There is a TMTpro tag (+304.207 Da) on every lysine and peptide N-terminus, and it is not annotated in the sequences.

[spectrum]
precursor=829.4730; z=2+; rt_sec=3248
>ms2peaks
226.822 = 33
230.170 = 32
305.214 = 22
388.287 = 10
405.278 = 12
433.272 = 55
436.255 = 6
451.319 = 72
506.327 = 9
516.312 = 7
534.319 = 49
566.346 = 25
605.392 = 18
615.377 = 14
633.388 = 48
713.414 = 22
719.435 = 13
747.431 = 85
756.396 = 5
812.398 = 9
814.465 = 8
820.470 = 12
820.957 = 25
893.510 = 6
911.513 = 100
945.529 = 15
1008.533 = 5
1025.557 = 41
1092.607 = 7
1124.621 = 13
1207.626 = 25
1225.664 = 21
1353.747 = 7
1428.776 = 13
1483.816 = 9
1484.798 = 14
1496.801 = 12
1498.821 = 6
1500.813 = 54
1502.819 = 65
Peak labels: intact tag (305.214), a1 (405.278), b1 (433.272), y1 (451.319), a2 (506.327), b2-H2O (516.312), b2 (534.319), y2 (566.346), a3 (605.392), b3-H2O (615.377), b3 (633.388), y3 (713.414), a4 (719.435), b4 (747.431), y4 (814.465), prec-H2O²⁺ (820.470), prec-NH3²⁺ (820.957), y5-H2O (893.510), y5 (911.513), b6 (945.529), y6-NH3 (1008.533), y6 (1025.557), b7 (1092.607), y7 (1124.621), b8 (1207.626), y8 (1225.664)
ID: QTVNPTFDK, probability 99%
Mods: only the fixed ones
Monoisotopic mass: 1656.9332 Da
Error: -1.1 ppm
Intensity explained: 73%
Bond coverage: 8 of 8
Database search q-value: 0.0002
Precursor neutral mass: 1656.931 Da
Residues the ladder does not order: none

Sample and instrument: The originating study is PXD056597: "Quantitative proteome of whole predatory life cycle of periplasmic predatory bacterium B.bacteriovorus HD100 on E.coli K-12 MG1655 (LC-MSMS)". The sample originates from Bdellovibrio bacteriovorus HD100. Conditions of this sample: strain: HD100 and K-12 MG1655; material: cell pellet; genotype: wild type; medium: Ca/HEPES buffer. Proteins were digested with trypsin. Data were collected on Orbitrap Fusion Lumos.